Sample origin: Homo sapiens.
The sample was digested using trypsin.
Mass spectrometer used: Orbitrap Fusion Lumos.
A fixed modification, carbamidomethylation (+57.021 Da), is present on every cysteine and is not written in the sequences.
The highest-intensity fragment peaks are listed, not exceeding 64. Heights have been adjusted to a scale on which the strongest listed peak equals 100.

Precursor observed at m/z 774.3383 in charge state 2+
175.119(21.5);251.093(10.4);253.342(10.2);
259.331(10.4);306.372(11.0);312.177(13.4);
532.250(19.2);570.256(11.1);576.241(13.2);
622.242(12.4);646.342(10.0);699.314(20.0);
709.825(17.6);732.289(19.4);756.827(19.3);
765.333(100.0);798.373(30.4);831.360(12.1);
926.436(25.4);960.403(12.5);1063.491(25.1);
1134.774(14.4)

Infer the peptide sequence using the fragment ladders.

In neutral form, the 2+ precursor at m/z 774.3383 has a mass of 1546.662 Da.

y series | from C-terminus | start H2O + H+ (19.018):
y1 175.119: +156.101 = R
y2 312.177: +137.058 = H
y4 570.256: +258.079 = maybe E + E
y5 699.314: +129.058 = E
y6 798.373: +99.059 = V
y7 926.436: +128.063 = Q
y8 1063.491: +137.055 = H
Intact peptide (MH+) less the final y ion: 484.18 = an open gap

These singly charged ions give only part of the sequence: [484.18]HQVE[258.079]HR.

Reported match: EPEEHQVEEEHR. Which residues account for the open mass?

484.18: EPEE, 484.181 by calculation
258.079: EE, 258.085 by calculation
Peptide mass: 1546.665 Da (calculated).

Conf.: very high
Identified fragments: y1 +R at 175.12 | y2 +H at 312.18 | y4 +EE at 570.26 | y5 +E at 699.31 | y6 +V at 798.37 | y7 +Q at 926.44 | y8 +H at 1063.49 | y8^2+ at 532.25 | y11^2+ +PEE at 709.83 | b5 at 622.24 | b6-H2O at 732.29 | b7-H2O at 831.36 | b8-H2O at 960.40 | p-H2O^2+ at 765.33